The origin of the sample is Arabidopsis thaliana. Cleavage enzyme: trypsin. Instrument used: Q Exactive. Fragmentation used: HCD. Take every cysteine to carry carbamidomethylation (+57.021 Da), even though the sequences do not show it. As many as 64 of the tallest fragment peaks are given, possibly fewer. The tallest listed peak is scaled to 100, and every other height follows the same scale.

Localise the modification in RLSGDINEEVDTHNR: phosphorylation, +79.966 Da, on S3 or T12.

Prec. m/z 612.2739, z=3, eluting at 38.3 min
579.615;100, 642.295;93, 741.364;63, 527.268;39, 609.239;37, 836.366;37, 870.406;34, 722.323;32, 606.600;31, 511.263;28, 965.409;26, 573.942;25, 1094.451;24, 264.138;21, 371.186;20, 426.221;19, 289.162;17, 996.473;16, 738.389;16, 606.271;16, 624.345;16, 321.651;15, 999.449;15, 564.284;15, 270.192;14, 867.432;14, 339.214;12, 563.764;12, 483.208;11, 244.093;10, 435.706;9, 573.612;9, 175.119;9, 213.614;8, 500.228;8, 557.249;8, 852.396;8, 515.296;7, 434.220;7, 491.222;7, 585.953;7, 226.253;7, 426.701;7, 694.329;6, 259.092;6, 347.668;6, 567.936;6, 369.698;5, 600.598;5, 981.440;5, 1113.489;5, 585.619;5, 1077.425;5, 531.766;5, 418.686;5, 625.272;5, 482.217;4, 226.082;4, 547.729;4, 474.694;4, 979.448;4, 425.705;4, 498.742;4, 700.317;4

The answer is S3, corresponding to RLS[+79.9663]GDINEEVDTHNR. The assignment to S3 agrees with y4 at 527.268, y5 at 642.295 and y6 at 741.364, while the assignment to T12 does not.

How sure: 99%
What each peak is:
- 175.119: y1
- 213.614: y3^2
- 226.082: internal-NE-H2O
- 244.093: internal-NE
- 259.092: internal-EE
- 264.138: y4^2
- 270.192: b2
- 289.162: y2
- 321.651: y5^2
- 339.214: b3-H3PO4
- 369.698: b7-H3PO4^2
- 371.186: y6^2
- 418.686: b7^2
- 426.221: y3
- 426.701: y7-H2O^2
- 434.220: b8-H3PO4^2
- 435.706: y7^2
- 474.694: b8-NH3^2
- 483.208: b8^2
- 491.222: y8-H2O^2
- 498.742: b9-H3PO4^2
- 500.228: y8^2
- 511.263: b5-H3PO4
- 527.268: y4
- 547.729: b9^2
- 557.249: y9^2
- 579.615: precursor-H3PO4^3
- 606.271: precursor-H2O^3
- 606.600: precursor-NH3^3
- 609.239: b5
- 624.345: b6-H3PO4
- 625.272: y5-NH3
- 642.295: y5
- 694.329: a6
- 722.323: b6
- 738.389: b7-H3PO4
- 741.364: y6
- 836.366: b7
- 852.396: y7-H2O
- 867.432: b8-H3PO4
- 870.406: y7
- 965.409: b8
- 981.440: y8-H2O
- 996.473: b9-H3PO4
- 999.449: y8
- 1077.425: b9-NH3
- 1094.451: b9
- 1113.489: y9